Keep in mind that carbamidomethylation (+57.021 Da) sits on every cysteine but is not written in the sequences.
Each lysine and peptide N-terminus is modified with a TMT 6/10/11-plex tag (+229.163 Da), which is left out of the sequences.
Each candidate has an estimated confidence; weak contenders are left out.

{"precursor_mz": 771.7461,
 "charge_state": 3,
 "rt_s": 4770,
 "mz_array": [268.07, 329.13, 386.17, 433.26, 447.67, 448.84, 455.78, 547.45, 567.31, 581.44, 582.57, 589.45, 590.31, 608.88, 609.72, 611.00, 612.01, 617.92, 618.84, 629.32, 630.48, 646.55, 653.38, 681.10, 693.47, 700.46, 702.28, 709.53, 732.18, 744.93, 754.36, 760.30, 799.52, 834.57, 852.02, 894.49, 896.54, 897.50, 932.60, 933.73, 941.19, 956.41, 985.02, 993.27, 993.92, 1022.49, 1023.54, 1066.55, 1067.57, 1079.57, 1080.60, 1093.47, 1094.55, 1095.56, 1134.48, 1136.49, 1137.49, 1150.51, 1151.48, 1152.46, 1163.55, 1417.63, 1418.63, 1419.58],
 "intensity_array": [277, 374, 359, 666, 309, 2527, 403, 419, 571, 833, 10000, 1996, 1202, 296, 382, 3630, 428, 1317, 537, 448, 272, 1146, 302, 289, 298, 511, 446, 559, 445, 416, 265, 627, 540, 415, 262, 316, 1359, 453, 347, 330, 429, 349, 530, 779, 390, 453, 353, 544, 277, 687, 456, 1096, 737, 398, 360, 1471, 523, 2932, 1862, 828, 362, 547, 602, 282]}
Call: no peptide assigned
Measured neutral mass: 2312.216 Da

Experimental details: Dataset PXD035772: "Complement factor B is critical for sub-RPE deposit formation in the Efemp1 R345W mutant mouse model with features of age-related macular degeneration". Organism of origin: Mus musculus. Digestion: trypsin. Data were collected with CID fragmentation on Orbitrap Fusion Lumos. Expect fragment mass errors of up to 0.5 m/z.